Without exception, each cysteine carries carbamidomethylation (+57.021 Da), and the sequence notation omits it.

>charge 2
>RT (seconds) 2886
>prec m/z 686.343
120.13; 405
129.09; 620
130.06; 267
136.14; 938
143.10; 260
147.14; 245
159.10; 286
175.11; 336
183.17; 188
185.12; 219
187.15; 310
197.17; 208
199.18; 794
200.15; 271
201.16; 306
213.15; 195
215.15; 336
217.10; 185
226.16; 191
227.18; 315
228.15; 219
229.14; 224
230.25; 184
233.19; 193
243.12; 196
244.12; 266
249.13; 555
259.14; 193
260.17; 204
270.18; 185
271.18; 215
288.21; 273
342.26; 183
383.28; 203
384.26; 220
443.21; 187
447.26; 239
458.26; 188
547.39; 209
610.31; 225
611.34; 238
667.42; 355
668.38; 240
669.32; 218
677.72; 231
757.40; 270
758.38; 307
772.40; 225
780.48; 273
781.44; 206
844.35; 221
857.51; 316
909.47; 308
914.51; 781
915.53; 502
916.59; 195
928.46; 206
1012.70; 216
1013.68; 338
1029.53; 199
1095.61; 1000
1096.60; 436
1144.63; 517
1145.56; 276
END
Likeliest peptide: LYGEELSYEIR [near certain, 99%]
Molecular formula: C62H94N14O21 | Explained intensity: 26% | Bonds covered: 6 of 10 | Protein: Calponin-homology (CH) domain-containing protein (A0A913XUK2) | Protein positions: 760-770 | Observed mass: 1370.671 Da
Ion assignments: immonium Y (136.14); y1 (175.11); a2 (249.13); b2-18 (259.14); y2-18 (270.18); y2-17 (271.18); y2 (288.21); y5 (667.42); y6 (780.48); y7 (909.47); y9 (1095.61); y9 iso1 (1096.60)

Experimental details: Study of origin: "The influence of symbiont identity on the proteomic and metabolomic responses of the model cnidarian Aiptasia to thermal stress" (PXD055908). The sample was sourced from Exaiptasia diaphana. Recorded for this sample: material: host tissue fraction (symbionts removed). Proteolytic enzyme: trypsin. Fragmentation was carried out by HCD, with Orbitrap Fusion Lumos as the instrument. MS2 resolution: low (0.5 m/z tolerance).